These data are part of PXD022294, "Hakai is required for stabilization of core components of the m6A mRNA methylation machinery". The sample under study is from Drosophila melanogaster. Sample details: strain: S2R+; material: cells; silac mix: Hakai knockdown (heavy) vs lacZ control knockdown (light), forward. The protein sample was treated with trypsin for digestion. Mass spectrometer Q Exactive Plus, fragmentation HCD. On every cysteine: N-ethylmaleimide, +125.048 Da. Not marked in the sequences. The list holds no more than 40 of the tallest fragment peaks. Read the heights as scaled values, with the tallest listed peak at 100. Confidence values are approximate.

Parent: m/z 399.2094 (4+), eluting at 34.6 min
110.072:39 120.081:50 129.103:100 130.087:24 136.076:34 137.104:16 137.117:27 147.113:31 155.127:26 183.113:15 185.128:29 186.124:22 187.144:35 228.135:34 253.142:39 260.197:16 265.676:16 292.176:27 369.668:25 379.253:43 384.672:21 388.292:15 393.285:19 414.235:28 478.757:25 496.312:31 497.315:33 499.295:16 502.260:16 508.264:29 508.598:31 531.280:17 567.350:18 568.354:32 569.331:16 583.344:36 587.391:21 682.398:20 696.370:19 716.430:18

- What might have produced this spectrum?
  AGKEFSEEEAQKLK (99%)

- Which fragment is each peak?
  y1 +K at 147.113; y2 +L at 260.197; y3 +K at 388.292; y5 +AQ at 587.391; y6 +E at 716.430; y9 2+ +SEE at 531.280; y13 3+ at 508.264; y1-H2O at 129.103; y1-NH3 at 130.087; y7-H2O 2+ at 414.235; y8-H2O 2+ at 478.757; b3-H2O 2+ at 120.081; y13 3+ M+1 at 508.598

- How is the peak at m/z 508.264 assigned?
  Assignment for m/z 508.264: y13 3+, i.e. the last 13 residues (GKEFSEEEAQKLK), charge 3+.